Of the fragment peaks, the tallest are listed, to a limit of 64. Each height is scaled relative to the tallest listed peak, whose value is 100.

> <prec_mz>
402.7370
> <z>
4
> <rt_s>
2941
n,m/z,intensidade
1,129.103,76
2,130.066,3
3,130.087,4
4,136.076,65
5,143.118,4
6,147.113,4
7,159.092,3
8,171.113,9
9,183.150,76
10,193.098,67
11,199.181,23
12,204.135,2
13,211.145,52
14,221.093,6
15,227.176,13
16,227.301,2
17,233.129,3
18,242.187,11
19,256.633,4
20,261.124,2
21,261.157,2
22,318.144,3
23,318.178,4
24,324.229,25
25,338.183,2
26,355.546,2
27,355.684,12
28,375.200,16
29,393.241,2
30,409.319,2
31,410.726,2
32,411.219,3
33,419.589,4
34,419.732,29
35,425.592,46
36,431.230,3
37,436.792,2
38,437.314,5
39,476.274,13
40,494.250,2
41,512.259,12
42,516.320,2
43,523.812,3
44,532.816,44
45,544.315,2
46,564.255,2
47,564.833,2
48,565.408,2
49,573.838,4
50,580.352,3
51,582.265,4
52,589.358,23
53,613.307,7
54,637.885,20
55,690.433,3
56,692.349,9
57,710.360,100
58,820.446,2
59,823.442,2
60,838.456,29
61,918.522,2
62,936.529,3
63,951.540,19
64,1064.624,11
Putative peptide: IGYPIIIKPTHGGGGK
Estimated confidence: 0.99
Other contenders: none in contention
Modifications: none
Molecular formula: C75H122N20O19
Theoretical neutral mass: 1606.9195 Da
Precursor mass error: -0.4 ppm
Explained intensity: 96%
Bonds covered: 14 of 15
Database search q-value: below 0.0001
Observed mass: 1606.919 Da
Residues whose order the peaks leave open: I1-G2
Labelled peaks: y8+ at 710.360 | int(PI-CO) at 183.150 | y1-H2O+ at 129.103 | int(GY-CO) at 193.098 | imm. Y at 136.076 | int(PI) at 211.145 | y13+++ at 425.592 | y11++ at 532.816 | y9++ at 419.732 | y9+ at 838.456 | int(PII) at 324.229 | int(II-CO) at 199.181 | y12++ at 589.358 | y13++ at 637.885 | y10+ at 951.540 | y5+ at 375.200 | int(II) at 227.176 | y10++ at 476.274 | y6+ at 512.259 | y8++ at 355.684 | int(IK) at 242.187 | y11+ at 1064.624 | y8-H2O+ at 692.349 | b2+ at 171.113 | y7+ at 613.307 | int(GY) at 221.093 | int(PIII) at 437.314 | y1-NH3+ at 130.087 | a2+ at 143.118 | y6++ at 256.633 | y1+ at 147.113 | y4+ at 318.178 | int(GYP) at 318.144 | y11-H2O++ at 523.812 | b4+ at 431.230 | y9-NH3++ at 411.219 | y12-H2O++ at 580.352 | int(YP-CO) at 233.129 | y11+++ at 355.546 | y9-H2O+ at 820.446 | y3+ at 261.157 | y9-H2O++ at 410.726 | y12+++ at 393.241 | int(YP) at 261.124 | a5+ at 516.320 | y2+ at 204.135 | b5+ at 544.315 | int(PIIIK) at 565.408

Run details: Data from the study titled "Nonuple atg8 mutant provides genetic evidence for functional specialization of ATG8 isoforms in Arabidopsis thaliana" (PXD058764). The biological source of the sample is Arabidopsis thaliana. Conditions of this sample: strain: Col-0; material: seedlings, 7-day-old; extract: streptavidin pull-down of biotinylated proteins, on-bead trypsin digest. Digest: trypsin. Precursors were fragmented using HCD; instrument: Orbitrap Exploris 480.